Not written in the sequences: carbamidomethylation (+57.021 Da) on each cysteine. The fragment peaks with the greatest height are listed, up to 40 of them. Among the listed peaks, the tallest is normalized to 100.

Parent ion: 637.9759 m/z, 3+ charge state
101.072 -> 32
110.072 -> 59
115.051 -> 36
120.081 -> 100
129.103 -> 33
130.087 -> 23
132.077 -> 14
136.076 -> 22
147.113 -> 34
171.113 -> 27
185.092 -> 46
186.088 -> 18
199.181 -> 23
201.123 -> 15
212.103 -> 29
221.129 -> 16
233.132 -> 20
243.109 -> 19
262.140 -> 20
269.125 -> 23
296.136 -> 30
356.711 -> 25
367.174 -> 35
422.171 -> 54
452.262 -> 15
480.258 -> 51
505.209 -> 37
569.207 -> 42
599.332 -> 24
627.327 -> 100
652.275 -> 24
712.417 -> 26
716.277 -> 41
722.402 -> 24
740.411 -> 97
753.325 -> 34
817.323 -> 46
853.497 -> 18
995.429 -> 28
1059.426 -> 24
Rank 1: TGHALFLLGGQTFM(ox)CDK, 99%
PTMs: oxidation on M14; Formula: C84H130N22O25S2; Protein: Ectoderm-neural cortex protein 1 (ENC1, O14682); Organism: Homo sapiens; Precursor neutral mass: 1910.906 Da; Order not fixed by the main ion series: T1-H3, G9-Q11
Fragment assignments: 147.113: y1 | 262.140: y2 | 422.171: y3 | 569.207: y4 | 716.277: y5 | 817.323: y6 | 1059.426: y9 | 296.136: b3 | 367.174: b4 | 480.258: b5 | 627.327: b6 | 740.411: b7 | 853.497: b8 | 129.103: y1-H2O | 130.087: y1-NH3 | 505.209: y4-CH4SO | 652.275: y5-CH4SO | 753.325: y6-CH4SO | 995.429: y9-CH4SO | 722.402: b7-H2O | 452.262: a5 | 599.332: a6 | 712.417: a7 | 115.051: GG internal | 171.113: LG internal | 186.088: GQ internal | 243.109: GGQ internal | 101.072: immonium Q | 110.072: immonium H | 120.081: immonium F

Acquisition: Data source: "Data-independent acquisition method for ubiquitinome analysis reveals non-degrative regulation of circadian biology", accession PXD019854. The origin of the sample is Homo sapiens. The sample: strain: U2OS; material: cells; treatment: MG132 (proteasome inhibitor); dose: 10 µM; time: 4 h; medium: DMEM with 10% fetal bovine serum; extract: diGly (K-ε-GG) antibody enrichment; fraction: pool P1. The proteins had been digested by trypsin. Precursors were fragmented using HCD; instrument: Q Exactive.